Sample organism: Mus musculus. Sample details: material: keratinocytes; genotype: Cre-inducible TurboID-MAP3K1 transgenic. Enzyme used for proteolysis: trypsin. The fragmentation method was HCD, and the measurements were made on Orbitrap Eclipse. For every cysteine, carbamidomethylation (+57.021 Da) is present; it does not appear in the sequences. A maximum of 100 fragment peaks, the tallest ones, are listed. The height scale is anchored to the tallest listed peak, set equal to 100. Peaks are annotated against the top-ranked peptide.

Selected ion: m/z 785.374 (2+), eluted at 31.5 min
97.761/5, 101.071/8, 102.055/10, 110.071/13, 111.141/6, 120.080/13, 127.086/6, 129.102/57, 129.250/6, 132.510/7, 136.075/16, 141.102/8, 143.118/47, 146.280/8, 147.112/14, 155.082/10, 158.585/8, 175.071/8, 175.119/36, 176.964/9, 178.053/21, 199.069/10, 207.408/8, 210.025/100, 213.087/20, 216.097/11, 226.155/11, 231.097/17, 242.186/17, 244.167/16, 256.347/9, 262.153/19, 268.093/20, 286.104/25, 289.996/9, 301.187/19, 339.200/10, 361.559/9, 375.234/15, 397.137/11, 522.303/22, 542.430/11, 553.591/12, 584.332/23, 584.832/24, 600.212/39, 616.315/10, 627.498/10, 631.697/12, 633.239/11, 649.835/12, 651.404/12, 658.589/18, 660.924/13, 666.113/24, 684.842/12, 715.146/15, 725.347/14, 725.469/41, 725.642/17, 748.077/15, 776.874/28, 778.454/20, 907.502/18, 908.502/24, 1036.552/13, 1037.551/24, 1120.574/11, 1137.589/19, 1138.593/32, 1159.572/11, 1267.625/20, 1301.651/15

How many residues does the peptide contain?
It has 13 residues.

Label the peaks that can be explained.
175.119 (y1 +R); 262.153 (y2 +S); 375.234 (y3 +L); 522.303 (y4 +F); 778.454 (y6 +QK); 907.502 (y7 +E); 1036.552 (y8 +E); 1137.589 (y9 +T); 1120.574 (y9-NH3); 286.104 (b3-H2O); 175.071 (a2); 101.071 (imm(Q)); 102.055 (imm(E)); 120.080 (imm(F))

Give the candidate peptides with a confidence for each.
DSTETEEQKFLSR
Probability: 0.99
Runners-up: n/a